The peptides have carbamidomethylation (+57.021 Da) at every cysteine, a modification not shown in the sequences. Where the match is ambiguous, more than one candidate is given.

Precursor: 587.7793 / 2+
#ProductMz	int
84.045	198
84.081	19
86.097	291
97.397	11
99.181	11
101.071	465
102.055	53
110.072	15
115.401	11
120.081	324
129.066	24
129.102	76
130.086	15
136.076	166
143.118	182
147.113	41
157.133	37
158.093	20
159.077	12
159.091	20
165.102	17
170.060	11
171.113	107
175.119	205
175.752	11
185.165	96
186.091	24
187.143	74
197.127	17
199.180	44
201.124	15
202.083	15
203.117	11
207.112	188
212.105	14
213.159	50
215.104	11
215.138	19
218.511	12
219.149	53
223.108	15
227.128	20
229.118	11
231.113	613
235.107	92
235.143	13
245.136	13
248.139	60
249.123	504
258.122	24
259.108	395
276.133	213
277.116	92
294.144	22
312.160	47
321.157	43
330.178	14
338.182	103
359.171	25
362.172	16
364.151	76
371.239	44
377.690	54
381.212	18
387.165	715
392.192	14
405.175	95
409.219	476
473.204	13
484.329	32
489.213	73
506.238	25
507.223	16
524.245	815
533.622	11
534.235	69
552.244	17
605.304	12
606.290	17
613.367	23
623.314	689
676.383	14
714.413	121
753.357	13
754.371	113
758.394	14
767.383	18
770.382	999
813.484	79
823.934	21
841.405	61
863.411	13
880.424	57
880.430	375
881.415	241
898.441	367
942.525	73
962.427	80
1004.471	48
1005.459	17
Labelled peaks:
y1: 175.12
y2: 338.18
y3: 409.22
y4: 524.25
y5: 623.31
y5(2+): 312.16
y6: 770.38
y7: 898.44
b2: 277.12
b3: 405.18
b4: 552.24
y1-NH3: 158.09
y2-NH3: 321.16
y3-NH3: 392.19
y4-H2O: 506.24
y4-NH3: 507.22
y5-H2O: 605.30
y5-NH3: 606.29
y6-NH3: 753.36
y7-H2O: 880.43
y7-NH3: 881.42
b2-H2O: 259.11
b3-H2O: 387.17
b4-H2O: 534.24
a1: 102.06
a2: 249.12
internal-AY-CO: 207.11
internal-VD: 215.10
internal-AY: 235.11
internal-FQ-CO: 248.14
internal-FQ: 276.13
internal-FVD: 362.17
immonium E-H2O: 84.05
immonium Q: 101.07
immonium F: 120.08
immonium Y: 136.08
Candidates: {"EFQFVDAYR": 0.99}
Molecular formula: C55H75N13O16
Calculated mass: 1173.5455 Da
Mass error: -1.2 ppm
Explained intensity: 72%
Bonds covered: 7 of 8
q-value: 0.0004
Observed mass: 1173.544 Da

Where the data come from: Source species: Arabidopsis thaliana. The sample: strain: Col-0; material: root; treatment: biotin 150 µM, 1 h; extract: streptavidin pull-down of biotinylated proteins. The protease here was trypsin. The instrument used was Q Exactive HF. Peaks come from MaxQuant's processed lists, in which most multiply charged fragments are given as 1+.